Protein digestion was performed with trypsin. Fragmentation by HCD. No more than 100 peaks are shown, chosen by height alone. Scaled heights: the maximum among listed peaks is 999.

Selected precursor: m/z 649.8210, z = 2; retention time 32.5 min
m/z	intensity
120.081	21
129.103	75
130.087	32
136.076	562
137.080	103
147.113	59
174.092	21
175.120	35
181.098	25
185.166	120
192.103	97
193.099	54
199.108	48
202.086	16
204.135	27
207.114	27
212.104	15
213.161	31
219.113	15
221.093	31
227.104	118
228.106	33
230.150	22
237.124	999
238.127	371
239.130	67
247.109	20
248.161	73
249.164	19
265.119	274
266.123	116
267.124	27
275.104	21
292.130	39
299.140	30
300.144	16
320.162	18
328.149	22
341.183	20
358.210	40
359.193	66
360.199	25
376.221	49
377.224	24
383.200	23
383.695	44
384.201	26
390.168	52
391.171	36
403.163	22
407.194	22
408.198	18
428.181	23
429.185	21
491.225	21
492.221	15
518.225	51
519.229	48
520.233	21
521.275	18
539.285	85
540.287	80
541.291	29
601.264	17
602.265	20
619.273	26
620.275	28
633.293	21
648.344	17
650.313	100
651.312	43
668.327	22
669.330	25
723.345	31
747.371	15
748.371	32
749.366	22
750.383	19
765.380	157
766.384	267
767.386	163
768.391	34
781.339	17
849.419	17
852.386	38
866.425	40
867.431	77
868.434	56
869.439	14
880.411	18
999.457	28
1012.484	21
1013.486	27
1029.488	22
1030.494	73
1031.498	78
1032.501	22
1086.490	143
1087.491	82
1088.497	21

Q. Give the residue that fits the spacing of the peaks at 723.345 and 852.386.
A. Observed 129.041, residue mass 129.043, matched to glutamate (E).

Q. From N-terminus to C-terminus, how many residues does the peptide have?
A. 10 residues in total.

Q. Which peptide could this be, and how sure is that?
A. VISFEQQYER
Match confidence: very high, 99%
Other possibilities: nothing close

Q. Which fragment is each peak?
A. imm. F (120.08), imm. Y (136.08), imm. Y M+1 (137.08), y1 (175.12), a2 (185.17), b2 (213.16), y7-H2O^2 (491.23), y5 (723.35), y6 (852.39), y7 (999.46), y8 (1086.49), y8 M+1 (1087.49), y8 M+2 (1088.50)

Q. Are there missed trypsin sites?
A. Count: 0.